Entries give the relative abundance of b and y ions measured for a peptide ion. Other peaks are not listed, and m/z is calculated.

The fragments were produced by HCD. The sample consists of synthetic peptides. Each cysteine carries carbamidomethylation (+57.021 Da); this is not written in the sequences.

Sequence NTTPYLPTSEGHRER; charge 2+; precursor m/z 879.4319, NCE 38
175.119 = 89.89 <y1> / 216.098 = 100.00 <b2> / 304.162 = 21.95 <y2> / 317.146 = 9.28 <b3> /
534.763 = 49.10 <y9++> / 591.305 = 24.93 <y10++> / 654.343 = 44.87 <y5> / 721.363 = 79.83 <y12++> /
771.887 = 10.10 <y13++> / 783.386 = 6.41 <y6> / 870.418 = 30.57 <y7> / 1068.518 = 77.05 <y9> /
1441.718 = 25.54 <y12>

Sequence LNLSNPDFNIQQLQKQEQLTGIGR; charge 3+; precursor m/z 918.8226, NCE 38
175.119 = 23.85 <y1> / 228.134 = 100.00 <b2> / 232.140 = 13.65 <y2> / 341.218 = 11.63 <b3> /
345.224 = 5.59 <y3> / 402.246 = 17.97 <y4> / 503.294 = 18.69 <y5> / 616.378 = 11.65 <y6> /
744.436 = 17.35 <y7> / 873.479 = 22.81 <y8> / 1001.047 = 4.86 <y17++> / 1001.537 = 31.47 <y9> /
1107.087 = 8.28 <y19++> / 1129.632 = 18.27 <y10> / 1257.691 = 20.98 <y11> / 1370.775 = 18.99 <y12> /
1498.834 = 13.59 <y13> / 1626.892 = 13.76 <y14>

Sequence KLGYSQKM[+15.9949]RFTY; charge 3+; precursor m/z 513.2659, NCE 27
182.081 = 11.56 <y1> / 242.186 = 4.14 <b2> / 283.129 = 5.00 <y2> / 431.218 = 5.19 <y6++> /
462.271 = 3.30 <b4> / 538.763 = 5.94 <y8++> / 549.303 = 3.37 <b5> / 554.800 = 1.84 <b9++> /
586.298 = 5.36 <y4> / 620.295 = 5.52 <y9++> / 628.334 = 2.63 <b10++> / 648.806 = 87.89 <y10++> /
677.362 = 5.40 <b6> / 678.858 = 10.31 <b11++> / 705.348 = 100.00 <y11++> / 733.334 = 15.05 <y5> /
805.457 = 1.96 <b7> / 861.429 = 8.47 <y6> / 1076.519 = 2.20 <y8>

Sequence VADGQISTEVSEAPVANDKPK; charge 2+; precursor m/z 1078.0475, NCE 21
244.166 = 28.56 <y2> / 372.261 = 30.59 <y3> / 471.220 = 21.64 <b5> / 487.287 = 9.74 <y4> /
584.304 = 43.16 <b6> / 601.330 = 17.09 <y5> / 671.336 = 11.29 <b7> / 672.367 = 33.76 <y6> /
786.399 = 9.23 <y15++> / 842.941 = 19.40 <y16++> / 868.489 = 85.06 <y8> / 901.426 = 33.69 <b9> /
935.481 = 100.00 <y18++> / 939.526 = 56.20 <y9> / 992.995 = 33.89 <y19++> / 1000.495 = 43.63 <b10> /
1028.513 = 6.75 <y20++> / 1068.568 = 19.52 <y10> / 1087.527 = 8.95 <b11> / 1155.600 = 87.70 <y11> /
1216.569 = 25.12 <b12> / 1254.669 = 34.13 <y12> / 1287.606 = 48.75 <b13> / 1383.711 = 30.22 <y13> /
1483.728 = 11.21 <b15> / 1484.759 = 29.96 <y14> / 1554.765 = 6.73 <b16> / 1571.791 = 68.46 <y15> /
1684.875 = 11.08 <y16> / 1783.834 = 13.09 <b18> / 1911.929 = 7.49 <b19>

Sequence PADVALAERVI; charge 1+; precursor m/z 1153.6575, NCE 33
284.124 = 25.20 <b3> / 383.193 = 16.39 <b4> / 387.271 = 23.79 <y3> / 454.230 = 33.03 <b5> /
516.314 = 2.61 <y4> / 567.314 = 15.91 <b6> / 587.351 = 4.42 <y5> / 638.351 = 9.84 <b7> /
700.435 = 3.14 <y6> / 767.393 = 4.99 <b8> / 771.472 = 3.68 <y7> / 870.541 = 100.00 <y8> /
923.495 = 24.24 <b9> / 985.568 = 5.83 <y9> / 1022.563 = 8.03 <b10>

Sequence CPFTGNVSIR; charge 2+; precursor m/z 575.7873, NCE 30
175.119 = 13.20 <y1> / 258.091 = 17.37 <b2> / 288.203 = 3.21 <y2> / 373.711 = 1.18 <y7++> /
375.235 = 20.42 <y3> / 405.159 = 47.51 <b3> / 447.246 = 4.78 <y8++> / 474.303 = 10.58 <y4> /
495.772 = 51.56 <y9++> / 506.207 = 10.47 <b4> / 588.346 = 13.50 <y5> / 645.368 = 87.84 <y6> /
677.271 = 0.69 <b6> / 746.416 = 100.00 <y7> / 776.340 = 1.87 <b7> / 893.484 = 76.12 <y8> /
990.537 = 15.27 <y9>

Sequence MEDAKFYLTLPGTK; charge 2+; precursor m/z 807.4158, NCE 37
147.113 = 8.34 <y1> / 248.160 = 11.47 <y2> / 261.090 = 12.90 <b2> / 305.182 = 12.08 <y3> /
376.117 = 34.18 <b3> / 402.235 = 100.00 <y4> / 447.154 = 6.01 <b4> / 515.319 = 10.25 <y5> /
575.249 = 2.90 <b5> / 584.342 = 1.04 <y10++> / 616.366 = 8.04 <y6> / 722.318 = 9.34 <b6> /
729.451 = 8.79 <y7> / 741.896 = 0.78 <y13++> / 885.381 = 3.20 <b7> / 892.514 = 10.75 <y8> /
998.465 = 1.20 <b8> / 1039.582 = 12.83 <y9> / 1099.513 = 0.92 <b9> / 1167.677 = 2.74 <y10>

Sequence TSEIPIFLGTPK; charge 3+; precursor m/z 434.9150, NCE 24
147.113 = 5.75 <y1> / 189.087 = 13.50 <b2> / 244.166 = 28.10 <y2> / 318.130 = 38.31 <b3> /
331.697 = 4.13 <y6++> / 402.235 = 12.31 <y4> / 431.214 = 73.39 <b4> / 515.319 = 15.83 <y5> /
528.266 = 100.00 <b5> / 641.350 = 57.42 <b6> / 662.387 = 16.85 <y6> / 788.419 = 24.76 <b7>

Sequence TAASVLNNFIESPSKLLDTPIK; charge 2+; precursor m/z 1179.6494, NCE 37
147.113 = 34.13 <y1> / 173.092 = 88.82 <b2> / 244.129 = 71.34 <b3> / 260.197 = 19.92 <y2> /
331.161 = 57.32 <b4> / 357.250 = 100.00 <y3> / 430.230 = 24.46 <b5> / 458.297 = 95.02 <y4> /
543.314 = 13.02 <b6> / 573.324 = 30.32 <y5> / 657.357 = 12.38 <b7> / 686.408 = 31.71 <y6> /
771.400 = 11.59 <b8> / 799.492 = 35.96 <y7> / 918.468 = 12.48 <b9> / 927.587 = 12.73 <y8> /
1111.672 = 56.40 <y10> / 1198.704 = 44.21 <y11> / 1327.747 = 41.26 <y12> / 1440.831 = 33.45 <y13> /
1587.899 = 12.40 <y14> / 1701.942 = 8.38 <y15>

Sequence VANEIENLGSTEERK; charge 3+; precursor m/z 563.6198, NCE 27
147.113 = 26.39 <y1> / 171.113 = 43.68 <b2> / 285.156 = 6.96 <b3> / 403.704 = 8.00 <y7++> /
414.198 = 20.34 <b4> / 581.789 = 28.52 <y10++> / 638.331 = 43.97 <y11++> / 702.852 = 22.46 <y12++> /
759.873 = 100.00 <y13++> / 795.392 = 78.08 <y14++> / 806.400 = 17.13 <y7>

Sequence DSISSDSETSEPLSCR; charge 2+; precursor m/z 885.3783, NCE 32
175.119 = 7.72 <y1> / 203.066 = 12.42 <b2> / 316.150 = 12.21 <b3> / 335.150 = 9.28 <y2> /
403.182 = 14.04 <b4> / 422.182 = 17.44 <y3> / 490.214 = 3.36 <b5> / 605.241 = 2.28 <b6> /
632.318 = 100.00 <y5> / 692.273 = 2.43 <b7> / 761.361 = 15.70 <y6> / 848.393 = 34.52 <y7> /
949.441 = 50.78 <y8> / 1078.483 = 19.78 <y9> / 1165.515 = 35.77 <y10> / 1280.542 = 22.22 <y11> /
1367.574 = 25.98 <y12> / 1454.606 = 40.70 <y13>

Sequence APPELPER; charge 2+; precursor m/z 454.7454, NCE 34
169.097 = 15.83 <b2> / 175.119 = 9.21 <y1> / 266.150 = 0.49 <b3> / 304.162 = 0.65 <y2> /
370.701 = 18.25 <y6++> / 395.193 = 0.26 <b4> / 401.214 = 11.33 <y3> / 419.227 = 22.86 <y7++> /
514.298 = 26.07 <y4> / 643.341 = 10.49 <y5> / 740.394 = 100.00 <y6> / 837.446 = 1.47 <y7>